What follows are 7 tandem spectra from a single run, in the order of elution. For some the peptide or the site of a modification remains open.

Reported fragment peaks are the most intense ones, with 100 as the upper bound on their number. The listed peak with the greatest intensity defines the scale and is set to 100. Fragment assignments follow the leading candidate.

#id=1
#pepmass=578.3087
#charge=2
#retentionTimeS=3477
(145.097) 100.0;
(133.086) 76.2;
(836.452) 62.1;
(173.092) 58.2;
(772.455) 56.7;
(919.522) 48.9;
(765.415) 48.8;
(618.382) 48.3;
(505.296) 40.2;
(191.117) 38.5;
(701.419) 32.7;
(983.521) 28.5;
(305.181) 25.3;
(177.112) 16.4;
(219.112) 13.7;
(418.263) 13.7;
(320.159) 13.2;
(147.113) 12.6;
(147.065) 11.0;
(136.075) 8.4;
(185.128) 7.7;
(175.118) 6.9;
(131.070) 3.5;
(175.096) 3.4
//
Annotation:
147.11 y1
305.18 y3
418.26 y4
505.30 y5
618.38 y6
765.42 y7
836.45 y8
983.52 y9
173.09 b2
320.16 b3
701.42 y7-64
772.46 y8-64
919.52 y9-64
145.10 a2
191.12 internal AF-28
219.11 internal AF
Best hit: TAFAM[Oxidation]LSLGTK, 99%
Molecular formula: C51H86N12O16S; Precursor error: +2.0 ppm; Backbone bonds with an ion: 8 of 10; Measured neutral mass: 1154.603 Da

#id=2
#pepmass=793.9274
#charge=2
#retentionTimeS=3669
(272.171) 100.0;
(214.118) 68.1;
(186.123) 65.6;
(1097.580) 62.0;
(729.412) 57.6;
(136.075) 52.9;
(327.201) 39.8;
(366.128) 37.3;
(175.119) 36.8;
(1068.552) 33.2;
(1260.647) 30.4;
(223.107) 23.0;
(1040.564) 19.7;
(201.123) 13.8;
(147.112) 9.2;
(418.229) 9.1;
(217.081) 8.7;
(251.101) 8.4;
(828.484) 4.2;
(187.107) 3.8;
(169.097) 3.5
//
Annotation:
147.11 y1
418.23 y4
729.41 y7
828.48 y8
1040.56 y10
1097.58 y11
1260.65 y12
214.12 b2
327.20 b3
186.12 a2
201.12 internal IS
136.08 imm Y
Best hit: NVLYGPDVPTISPSK, 99%
Molecular formula: C72H115N17O23; Precursor error: +3.2 ppm; Backbone bonds with an ion: 8 of 14; Measured neutral mass: 1585.840 Da

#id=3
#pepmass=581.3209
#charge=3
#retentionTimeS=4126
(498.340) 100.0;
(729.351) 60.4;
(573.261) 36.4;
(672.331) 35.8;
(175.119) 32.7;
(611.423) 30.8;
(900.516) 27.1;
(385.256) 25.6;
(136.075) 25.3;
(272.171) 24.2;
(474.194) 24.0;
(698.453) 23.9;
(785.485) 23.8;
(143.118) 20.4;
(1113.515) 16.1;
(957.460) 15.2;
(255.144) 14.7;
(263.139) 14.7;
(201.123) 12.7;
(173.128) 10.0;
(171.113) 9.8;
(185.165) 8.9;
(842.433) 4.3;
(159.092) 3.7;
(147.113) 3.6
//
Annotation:
147.11 y1
171.11 y3^2
698.45 y6
785.49 y7
900.52 y8
Best hit: LQDVSGQLN[Deamidated]STKKPPK via the M+1 peak, 25%
Measured neutral mass: 1740.941 Da (M+1 peak)

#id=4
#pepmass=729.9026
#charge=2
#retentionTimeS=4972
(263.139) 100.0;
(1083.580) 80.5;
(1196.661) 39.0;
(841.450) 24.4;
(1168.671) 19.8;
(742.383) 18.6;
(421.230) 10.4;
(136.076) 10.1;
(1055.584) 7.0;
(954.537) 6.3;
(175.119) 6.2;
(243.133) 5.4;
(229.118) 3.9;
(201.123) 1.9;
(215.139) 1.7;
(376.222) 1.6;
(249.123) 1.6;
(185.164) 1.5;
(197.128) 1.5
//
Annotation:
263.14 y2
376.22 y3
742.38 b7
841.45 b8
421.23 b8^2
954.54 b9
1083.58 b10
1196.66 b11
1055.58 a10
1168.67 a11
215.14 internal LE-28
243.13 internal LE
Best hit: RVAEGTQVLELPF, 90%
Molecular formula: C66H107N17O20; Precursor error: +1.9 ppm; Backbone bonds with an ion: 5 of 12; Measured neutral mass: 1457.791 Da

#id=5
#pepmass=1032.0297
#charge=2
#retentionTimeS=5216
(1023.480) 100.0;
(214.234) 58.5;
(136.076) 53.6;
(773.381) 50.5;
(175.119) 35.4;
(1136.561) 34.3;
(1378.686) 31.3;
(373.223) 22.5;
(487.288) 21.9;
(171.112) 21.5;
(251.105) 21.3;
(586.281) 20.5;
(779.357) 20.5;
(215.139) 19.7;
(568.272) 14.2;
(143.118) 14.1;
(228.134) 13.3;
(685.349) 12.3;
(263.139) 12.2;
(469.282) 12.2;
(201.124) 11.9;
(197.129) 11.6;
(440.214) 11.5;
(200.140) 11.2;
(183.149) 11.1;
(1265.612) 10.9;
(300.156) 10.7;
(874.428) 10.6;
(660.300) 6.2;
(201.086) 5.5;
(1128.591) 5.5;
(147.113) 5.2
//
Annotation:
251.11 y2
779.36 y7
1023.48 y9
1136.56 y10
1265.61 y11
1378.69 y12
171.11 b2
300.16 b3
586.28 b6
685.35 b7
440.21 b5-18
568.27 b6-18
143.12 a2
197.13 internal IT-18
200.14 internal QV-28
201.09 internal AE
215.14 internal IT
228.13 internal QV
373.22 internal PFK
660.30 internal PFKGDD
Best hit: VAEGTQVLELPFKGDDITM, 99%
Molecular formula: C91H147N21O31S; Precursor error: +7.6 ppm; Backbone bonds with an ion: 9 of 18; Measured neutral mass: 2062.045 Da

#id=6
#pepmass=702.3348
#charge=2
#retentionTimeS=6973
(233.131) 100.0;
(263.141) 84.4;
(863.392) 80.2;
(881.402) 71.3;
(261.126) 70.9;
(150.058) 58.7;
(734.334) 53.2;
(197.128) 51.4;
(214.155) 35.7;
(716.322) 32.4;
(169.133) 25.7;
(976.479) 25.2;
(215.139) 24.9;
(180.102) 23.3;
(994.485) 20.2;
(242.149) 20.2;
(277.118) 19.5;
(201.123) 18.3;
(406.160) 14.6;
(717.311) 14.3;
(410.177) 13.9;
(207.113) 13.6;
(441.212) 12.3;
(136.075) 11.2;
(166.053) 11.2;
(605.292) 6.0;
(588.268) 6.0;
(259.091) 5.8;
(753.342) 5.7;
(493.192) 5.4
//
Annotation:
150.06 y1
263.14 y2
410.18 y3
242.15 b2
605.29 b5
734.33 b6
881.40 b7
994.49 b8
588.27 b5-17
716.32 b6-18
717.31 b6-17
863.39 b7-18
976.48 b8-18
214.16 a2
201.12 internal LS
233.13 internal IM[Oxidation]-28
259.09 internal EE
261.13 internal IM[Oxidation]
277.12 internal FE
406.16 internal FEE
493.19 internal SFEE
Best hit: QLSFEEFIM[Oxidation]LM, 99%
Molecular formula: C64H98N12O19S2; Precursor error: +2.7 ppm; Backbone bonds with an ion: 7 of 10; Measured neutral mass: 1402.655 Da

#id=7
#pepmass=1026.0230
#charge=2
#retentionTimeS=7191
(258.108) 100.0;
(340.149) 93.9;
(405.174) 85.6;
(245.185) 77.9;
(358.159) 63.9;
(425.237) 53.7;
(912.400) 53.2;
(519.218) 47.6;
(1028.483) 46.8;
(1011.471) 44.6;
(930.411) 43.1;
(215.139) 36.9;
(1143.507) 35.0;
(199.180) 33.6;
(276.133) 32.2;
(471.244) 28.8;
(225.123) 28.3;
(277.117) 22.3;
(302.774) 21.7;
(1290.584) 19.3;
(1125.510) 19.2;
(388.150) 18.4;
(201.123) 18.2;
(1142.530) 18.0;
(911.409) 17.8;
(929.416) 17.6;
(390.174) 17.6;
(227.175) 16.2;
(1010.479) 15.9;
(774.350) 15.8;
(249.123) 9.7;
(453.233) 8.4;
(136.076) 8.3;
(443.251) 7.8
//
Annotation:
245.19 y2
358.16 b3
471.24 b4
929.42 b9
1028.48 b10
1142.53 b11
227.18 y2-18
225.12 b2-18
340.15 b3-18
453.23 b4-18
911.41 b9-18
912.40 b9-17
1010.48 b10-18
1125.51 b11-17
215.14 a2
443.25 a4
249.12 internal EF-28
258.11 internal QE
276.13 internal FQ
277.12 internal EF
390.17 internal NFQ
405.17 internal FQE
519.22 internal NFQE
Best hit: ELDINTDGAVNFQEFLIL, 90%
Molecular formula: C93H143N21O31; Precursor error: +2.7 ppm; Backbone bonds with an ion: 6 of 17; Measured neutral mass: 2050.031 Da

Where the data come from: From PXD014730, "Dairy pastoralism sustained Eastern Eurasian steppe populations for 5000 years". This sample is of Homo sapiens origin. Experimental condition: material: dental calculus; extract: demineralized, SP3 protein extraction. The enzyme used for digestion was trypsin. Measurements were performed with Q Exactive as the instrument.